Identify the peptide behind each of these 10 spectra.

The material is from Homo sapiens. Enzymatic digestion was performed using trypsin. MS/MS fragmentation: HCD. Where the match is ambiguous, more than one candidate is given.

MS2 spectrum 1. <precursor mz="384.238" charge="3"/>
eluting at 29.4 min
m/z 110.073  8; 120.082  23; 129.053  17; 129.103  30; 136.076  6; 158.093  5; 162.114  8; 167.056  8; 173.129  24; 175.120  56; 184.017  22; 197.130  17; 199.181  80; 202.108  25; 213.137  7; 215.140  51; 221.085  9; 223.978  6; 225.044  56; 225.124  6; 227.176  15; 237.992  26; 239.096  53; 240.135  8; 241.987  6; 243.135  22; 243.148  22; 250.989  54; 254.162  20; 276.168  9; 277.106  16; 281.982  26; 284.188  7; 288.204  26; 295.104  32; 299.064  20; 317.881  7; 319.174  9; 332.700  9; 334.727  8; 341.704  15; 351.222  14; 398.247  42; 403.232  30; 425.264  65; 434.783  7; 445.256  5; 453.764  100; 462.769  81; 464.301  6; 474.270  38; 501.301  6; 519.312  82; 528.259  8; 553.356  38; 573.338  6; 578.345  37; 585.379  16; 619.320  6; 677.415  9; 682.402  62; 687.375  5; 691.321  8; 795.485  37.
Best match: LLELEKHIR
Conf.: secure
Competing matches: -
Cleavages seen: 8 of 8; Measured neutral mass: 1149.692 Da
Peaks accounted for: 175.120 = y1 | 288.204 = y2 | 425.264 = y3 | 213.137 = y3^2 | 553.356 = y4 | 682.402 = y5 | 341.704 = y5^2 | 795.485 = y6 | 398.247 = y6^2 | 462.769 = y7^2 | 519.312 = y8^2 | 227.176 = b2 | 158.093 = y1-NH3 | 332.700 = y5-H2O^2 | 453.764 = y7-H2O^2 | 199.181 = a2 | 215.140 = int LE-CO | 225.124 = int LE-H2O | 243.135 = int LE | 110.073 = imm. H

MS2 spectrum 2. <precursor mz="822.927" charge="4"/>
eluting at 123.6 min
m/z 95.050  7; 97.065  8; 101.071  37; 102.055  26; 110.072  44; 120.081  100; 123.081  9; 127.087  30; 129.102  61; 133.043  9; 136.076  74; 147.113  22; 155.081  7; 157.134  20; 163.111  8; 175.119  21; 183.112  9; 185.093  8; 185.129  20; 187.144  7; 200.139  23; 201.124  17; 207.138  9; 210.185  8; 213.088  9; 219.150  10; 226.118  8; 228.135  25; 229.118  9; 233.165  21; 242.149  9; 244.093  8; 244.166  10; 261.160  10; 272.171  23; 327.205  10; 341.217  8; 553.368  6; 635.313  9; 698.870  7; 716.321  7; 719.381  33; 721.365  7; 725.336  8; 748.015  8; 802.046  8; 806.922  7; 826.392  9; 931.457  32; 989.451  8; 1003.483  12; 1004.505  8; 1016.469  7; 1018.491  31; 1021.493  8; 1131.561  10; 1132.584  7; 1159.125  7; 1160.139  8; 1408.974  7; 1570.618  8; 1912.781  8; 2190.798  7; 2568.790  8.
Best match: (carb)-LAEQFVLLNLVYETTDKHLSPDGQYVPR
Conf.: probable
Competing matches: -
Cleavages seen: 9 of 27; Measured neutral mass: 3287.679 Da
Peaks accounted for: 175.119 = y1 | 272.171 = y2 | 719.381 = y6 | 931.457 = y8 | 1018.491 = y9 | 1131.561 = y10 | 698.870 = y12^2 | 1003.483 = y17^2 | 228.135 = b2 | 129.102 = a1 | 200.139 = a2 | 183.112 = int LS-H2O | 185.093 = int SP | 201.124 = int LS | 213.088 = int PD | 327.205 = int NLV | 341.217 = int LLN | 101.071 = imm. Q | 102.055 = imm. E | 110.072 = imm. H | 120.081 = imm. F | 136.076 = imm. Y

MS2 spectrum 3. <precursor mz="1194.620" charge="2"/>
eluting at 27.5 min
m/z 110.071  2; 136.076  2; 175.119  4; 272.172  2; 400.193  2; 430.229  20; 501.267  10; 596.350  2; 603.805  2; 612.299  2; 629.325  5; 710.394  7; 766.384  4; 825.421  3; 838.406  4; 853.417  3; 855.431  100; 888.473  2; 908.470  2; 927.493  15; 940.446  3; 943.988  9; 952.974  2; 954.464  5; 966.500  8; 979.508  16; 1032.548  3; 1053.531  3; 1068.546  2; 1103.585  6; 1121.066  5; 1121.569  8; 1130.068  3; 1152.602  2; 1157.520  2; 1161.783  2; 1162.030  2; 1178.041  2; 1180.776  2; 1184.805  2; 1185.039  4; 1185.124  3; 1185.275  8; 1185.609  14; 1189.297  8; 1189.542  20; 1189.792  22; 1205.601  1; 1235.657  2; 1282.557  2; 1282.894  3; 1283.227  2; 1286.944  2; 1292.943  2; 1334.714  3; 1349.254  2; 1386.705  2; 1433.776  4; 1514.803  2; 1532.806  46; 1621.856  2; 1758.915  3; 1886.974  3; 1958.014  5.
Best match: NILDRQDPPSVVVTSHQAPGEK via the M+1 peak
Conf.: probable
Competing matches: -
Cleavages seen: 11 of 21; Measured neutral mass: 2387.225 Da (M+1 peak)
Peaks accounted for: 430.229 = y4 | 501.267 = y5 | 629.325 = y6 | 766.384 = y7 | 853.417 = y8 | 954.464 = y9 | 1053.531 = y10 | 1152.602 = y11 | 1532.806 = y15 | 966.500 = y18^2 | 855.431 = b7 | 1334.714 = b12 | 1433.776 = b13 | 1621.856 = b15 | 1758.915 = b16 | 1886.974 = b17 | 943.988 = b17^2 | 1958.014 = b18 | 979.508 = b18^2 | 1121.066 = b21^2 | 612.299 = y6-NH3 | 1514.803 = y15-H2O | 838.406 = b7-NH3 | 1185.124 = parent-H2O^2 | 1185.609 = parent-NH3^2 | 400.193 = int DRQ | 110.071 = imm. H | 1121.569 = b21^2 13C

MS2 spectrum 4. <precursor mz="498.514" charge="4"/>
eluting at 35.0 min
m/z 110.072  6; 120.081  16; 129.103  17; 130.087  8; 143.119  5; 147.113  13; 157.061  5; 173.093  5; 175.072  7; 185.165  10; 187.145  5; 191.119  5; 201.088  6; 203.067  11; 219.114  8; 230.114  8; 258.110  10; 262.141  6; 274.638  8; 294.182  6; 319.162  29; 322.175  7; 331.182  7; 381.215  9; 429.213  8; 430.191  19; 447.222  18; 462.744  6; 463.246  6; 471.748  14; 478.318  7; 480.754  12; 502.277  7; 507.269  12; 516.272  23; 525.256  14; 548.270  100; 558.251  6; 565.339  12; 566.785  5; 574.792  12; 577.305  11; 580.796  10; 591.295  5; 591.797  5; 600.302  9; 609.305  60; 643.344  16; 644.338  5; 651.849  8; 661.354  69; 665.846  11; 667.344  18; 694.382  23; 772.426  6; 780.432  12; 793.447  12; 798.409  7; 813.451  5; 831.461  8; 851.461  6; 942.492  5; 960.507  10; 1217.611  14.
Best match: KVIHM(ox)FSTAEGLLTQGDK
Conf.: secure
Competing matches: -
Cleavages seen: 12 of 17; Measured neutral mass: 1990.027 Da
Peaks accounted for: 147.113 = y1 | 262.141 = y2 | 319.162 = y3 | 447.222 = y4 | 548.270 = y5 | 274.638 = y5^2 | 661.354 = y6 | 331.182 = y6^2 | 831.461 = y8 | 478.318 = b4 | 772.426 = b6 | 960.507 = b8 | 480.754 = b8^2 | 516.272 = b9^2 | 580.796 = b10^2 | 1217.611 = b11 | 609.305 = b11^2 | 665.846 = b12^2 | 577.305 = b16^3 | 129.103 = y1-H2O | 130.087 = y1-NH3 | 429.213 = y4-H2O | 430.191 = y4-NH3 | 643.344 = y6-H2O | 322.175 = y6-H2O^2 | 813.451 = y8-H2O | 942.492 = b8-H2O | 471.748 = b8-H2O^2 | 507.269 = b9-H2O^2 | 600.302 = b11-H2O^2 | 173.093 = int TA | 201.088 = int AE | 230.114 = int TQ | 258.110 = int AEG | 110.072 = imm. H | 120.081 = imm. F

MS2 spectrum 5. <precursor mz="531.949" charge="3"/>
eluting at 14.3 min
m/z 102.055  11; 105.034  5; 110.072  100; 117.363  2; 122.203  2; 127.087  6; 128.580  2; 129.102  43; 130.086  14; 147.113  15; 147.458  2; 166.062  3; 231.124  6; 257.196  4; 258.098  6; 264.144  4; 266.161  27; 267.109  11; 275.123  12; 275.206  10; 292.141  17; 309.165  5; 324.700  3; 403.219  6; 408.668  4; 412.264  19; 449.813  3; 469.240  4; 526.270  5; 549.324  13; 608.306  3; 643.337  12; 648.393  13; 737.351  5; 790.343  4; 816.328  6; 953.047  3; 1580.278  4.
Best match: (carb)-KHHEEEIVHHKK
Conf.: secure
Competing matches: -
Cleavages seen: 6 of 11; Measured neutral mass: 1592.825 Da
Peaks accounted for: 147.113 = y1 | 275.206 = y2 | 412.264 = y3 | 549.324 = y4 | 648.393 = y5 | 324.700 = y5^2 | 643.337 = y10^2 | 309.165 = b2 | 129.102 = y1-H2O | 130.086 = y1-NH3 | 257.196 = y2-H2O | 292.141 = b2-NH3 | 816.328 = b6-NH3 | 408.668 = b6-NH3^2 | 526.270 = parent-NH3^3 | 266.161 = int HK | 267.109 = int HE | 275.123 = int HH | 403.219 = int HHK | 102.055 = imm. E | 110.072 = imm. H

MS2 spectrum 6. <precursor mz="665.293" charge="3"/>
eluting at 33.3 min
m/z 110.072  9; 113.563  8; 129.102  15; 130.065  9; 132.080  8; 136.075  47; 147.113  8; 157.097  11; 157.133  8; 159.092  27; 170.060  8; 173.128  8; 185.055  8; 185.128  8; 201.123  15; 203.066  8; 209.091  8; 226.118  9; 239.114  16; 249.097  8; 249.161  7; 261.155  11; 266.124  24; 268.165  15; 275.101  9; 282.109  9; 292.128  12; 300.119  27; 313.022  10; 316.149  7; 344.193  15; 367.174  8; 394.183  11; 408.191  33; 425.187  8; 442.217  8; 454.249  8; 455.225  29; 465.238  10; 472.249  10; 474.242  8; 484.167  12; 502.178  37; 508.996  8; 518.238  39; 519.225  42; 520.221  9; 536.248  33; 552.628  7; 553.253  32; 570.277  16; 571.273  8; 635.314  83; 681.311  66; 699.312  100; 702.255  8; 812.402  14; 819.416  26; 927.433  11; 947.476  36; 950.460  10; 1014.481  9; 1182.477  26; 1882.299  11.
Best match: WTHQQPSDSDLYQM(ox)NK
Conf.: secure
Competing matches: -
Cleavages seen: 10 of 15; Measured neutral mass: 1992.857 Da
Peaks accounted for: 147.113 = y1 | 261.155 = y2 | 408.191 = y3 | 536.248 = y4 | 699.312 = y5 | 812.402 = y6 | 927.433 = y7 | 425.187 = b3 | 553.253 = b4 | 681.311 = b5 | 1182.477 = b10 | 129.102 = y1-H2O | 344.193 = y3-CH4SO | 472.249 = y4-CH4SO | 518.238 = y4-H2O | 519.225 = y4-NH3 | 635.314 = y5-CH4SO | 950.460 = y8-CH4SO | 282.109 = int PSD-H2O | 300.119 = int PSD | 316.149 = int SDL | 367.174 = int THQ | 394.183 = int HQQ | 502.178 = int PSDSD | 110.072 = imm. H | 136.075 = imm. Y | 159.092 = imm. W

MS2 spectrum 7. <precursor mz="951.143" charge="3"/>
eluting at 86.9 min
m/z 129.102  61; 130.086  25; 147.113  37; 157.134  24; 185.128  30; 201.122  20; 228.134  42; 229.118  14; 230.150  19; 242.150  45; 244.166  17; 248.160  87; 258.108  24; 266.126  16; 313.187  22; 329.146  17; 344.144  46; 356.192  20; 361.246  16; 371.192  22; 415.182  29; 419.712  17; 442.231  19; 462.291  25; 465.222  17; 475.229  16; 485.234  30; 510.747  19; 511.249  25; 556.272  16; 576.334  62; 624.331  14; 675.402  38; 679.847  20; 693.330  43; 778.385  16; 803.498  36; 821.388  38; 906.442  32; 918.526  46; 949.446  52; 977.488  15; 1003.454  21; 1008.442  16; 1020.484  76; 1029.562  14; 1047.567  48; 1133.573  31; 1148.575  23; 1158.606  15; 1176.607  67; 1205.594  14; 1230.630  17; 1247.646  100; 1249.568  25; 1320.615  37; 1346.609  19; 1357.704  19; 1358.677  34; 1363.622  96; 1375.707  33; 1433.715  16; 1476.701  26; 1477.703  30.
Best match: (carb)-ALQEAHQQALDDLQAEEDKVNTLTK
Conf.: secure
Competing matches: -
Cleavages seen: 22 of 24; Measured neutral mass: 2850.407 Da
Peaks accounted for: 147.113 = y1 | 248.160 = y2 | 361.246 = y3 | 462.291 = y4 | 576.334 = y5 | 675.402 = y6 | 803.498 = y7 | 918.526 = y8 | 1047.567 = y9 | 1176.607 = y10 | 1247.646 = y11 | 624.331 = y11^2 | 1375.707 = y12 | 1148.575 = y20^2 | 228.134 = b2 | 356.192 = b3 | 485.234 = b4 | 556.272 = b5 | 693.330 = b6 | 821.388 = b7 | 949.446 = b8 | 475.229 = b8^2 | 1020.484 = b9 | 510.747 = b9^2 | 1133.573 = b10 | 1363.622 = b12 | 1476.701 = b13 | 129.102 = y1-H2O | 130.086 = y1-NH3 | 230.150 = y2-H2O | 1029.562 = y9-H2O | 1158.606 = y10-H2O | 1230.630 = y11-NH3 | 1357.704 = y12-H2O | 1358.677 = y12-NH3 | 679.847 = y12-NH3^2 | 1003.454 = b9-NH3 | 157.134 = int AL-CO | 185.128 = int AL | 201.122 = int LD-CO | 229.118 = int LD | 242.150 = int LQ | 258.108 = int QE | 266.126 = int HQ | 313.187 = int QAL | 329.146 = int QEA | 344.144 = int LDD | 371.192 = int LQE | 415.182 = int ALDD | 442.231 = int LQEA | 465.222 = int AHQQ | 1477.703 = b13 13C

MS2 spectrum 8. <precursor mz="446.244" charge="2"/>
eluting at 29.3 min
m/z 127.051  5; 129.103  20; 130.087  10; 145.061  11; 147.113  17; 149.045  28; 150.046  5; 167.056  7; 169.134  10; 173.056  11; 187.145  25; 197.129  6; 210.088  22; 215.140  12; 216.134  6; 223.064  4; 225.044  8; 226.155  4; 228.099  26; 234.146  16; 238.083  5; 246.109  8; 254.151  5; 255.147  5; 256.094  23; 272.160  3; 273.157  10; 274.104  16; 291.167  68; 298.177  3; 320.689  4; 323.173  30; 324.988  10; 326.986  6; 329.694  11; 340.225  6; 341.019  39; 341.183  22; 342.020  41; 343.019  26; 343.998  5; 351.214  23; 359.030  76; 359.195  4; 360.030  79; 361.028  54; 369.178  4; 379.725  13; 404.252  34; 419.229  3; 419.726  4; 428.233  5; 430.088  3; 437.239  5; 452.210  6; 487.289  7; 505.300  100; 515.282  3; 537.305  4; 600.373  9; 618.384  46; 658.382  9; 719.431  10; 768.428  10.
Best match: N(deam)GTLTIGSK
Conf.: secure
Competing matches: -
Cleavages seen: 7 of 8; Measured neutral mass: 890.473 Da
Peaks accounted for: 147.113 = y1 | 234.146 = y2 | 291.167 = y3 | 404.252 = y4 | 505.300 = y5 | 618.384 = y6 | 719.431 = y7 | 173.056 = b2 | 274.104 = b3 | 129.103 = y1-H2O | 130.087 = y1-NH3 | 216.134 = y2-H2O | 273.157 = y3-H2O | 487.289 = y5-H2O | 600.373 = y6-H2O | 351.214 = y7-H2O^2 | 379.725 = y8-H2O^2 | 256.094 = b3-H2O | 369.178 = b4-H2O | 145.061 = a2 | 246.109 = a3 | 437.239 = parent-H2O^2 | 187.145 = int TL-CO | 197.129 = int TL-H2O | 215.140 = int TL | 254.151 = int GTL-H2O | 272.160 = int GTL | 359.195 = int TIGS

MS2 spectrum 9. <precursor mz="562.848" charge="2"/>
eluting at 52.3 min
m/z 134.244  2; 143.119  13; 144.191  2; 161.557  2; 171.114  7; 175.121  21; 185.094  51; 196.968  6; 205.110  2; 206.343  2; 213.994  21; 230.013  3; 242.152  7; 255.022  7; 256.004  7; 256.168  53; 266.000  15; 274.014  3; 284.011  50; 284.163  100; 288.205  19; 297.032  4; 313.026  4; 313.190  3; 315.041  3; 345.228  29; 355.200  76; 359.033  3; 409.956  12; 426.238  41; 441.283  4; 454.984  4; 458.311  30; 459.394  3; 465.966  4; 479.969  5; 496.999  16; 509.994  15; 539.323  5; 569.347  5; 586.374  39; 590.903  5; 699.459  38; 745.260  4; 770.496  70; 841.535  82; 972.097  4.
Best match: (ac)-AAVAALQLGLR
Conf.: secure
Competing matches: -
Cleavages seen: 9 of 10; Measured neutral mass: 1123.681 Da
Peaks accounted for: 175.121 = y1 | 288.205 = y2 | 345.228 = y3 | 458.311 = y4 | 586.374 = y5 | 699.459 = y6 | 770.496 = y7 | 841.535 = y8 | 185.094 = b2 | 284.163 = b3 | 355.200 = b4 | 426.238 = b5 | 539.323 = b6 | 441.283 = y4-NH3 | 569.347 = y5-NH3 | 256.168 = a3 | 143.119 = int AV-CO | 171.114 = int AV | 242.152 = int LQ | 313.190 = int ALQ

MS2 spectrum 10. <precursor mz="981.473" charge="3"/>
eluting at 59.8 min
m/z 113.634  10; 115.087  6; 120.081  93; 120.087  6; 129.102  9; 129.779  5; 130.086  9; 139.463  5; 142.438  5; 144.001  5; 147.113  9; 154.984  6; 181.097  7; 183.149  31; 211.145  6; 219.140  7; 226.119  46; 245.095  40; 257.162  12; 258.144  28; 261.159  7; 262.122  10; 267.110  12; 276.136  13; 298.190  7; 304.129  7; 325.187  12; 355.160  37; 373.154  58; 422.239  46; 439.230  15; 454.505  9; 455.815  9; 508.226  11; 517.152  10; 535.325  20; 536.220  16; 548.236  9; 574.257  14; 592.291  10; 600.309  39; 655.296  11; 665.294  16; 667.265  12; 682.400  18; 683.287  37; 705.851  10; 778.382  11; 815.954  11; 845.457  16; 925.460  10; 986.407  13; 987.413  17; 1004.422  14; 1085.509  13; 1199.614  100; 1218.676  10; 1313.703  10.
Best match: SSFPM(ox)QYFPINNTSLPQEYFLFQK
Conf.: probable
Competing matches: -
Cleavages seen: 7 of 23; Measured neutral mass: 2941.397 Da
Peaks accounted for: 147.113 = y1 | 422.239 = y3 | 535.325 = y4 | 682.400 = y5 | 845.457 = y6 | 1199.614 = y9 | 600.309 = y9^2 | 1004.422 = b8 | 129.102 = y1-H2O | 130.086 = y1-NH3 | 257.162 = y2-H2O | 258.144 = y2-NH3 | 304.129 = b3-H2O | 986.407 = b8-H2O | 183.149 = int PI-CO | 211.145 = int PI | 226.119 = int PQ | 245.095 = int PM(ox) | 261.159 = int FL | 276.136 = int FQ | 325.187 = int PIN | 355.160 = int PQE | 373.154 = int PM(ox)Q | 439.230 = int PINN | 536.220 = int PM(ox)QY | 665.294 = int PQEYF | 683.287 = int PM(ox)QYF | 778.382 = int PQEYFL | 120.081 = imm. F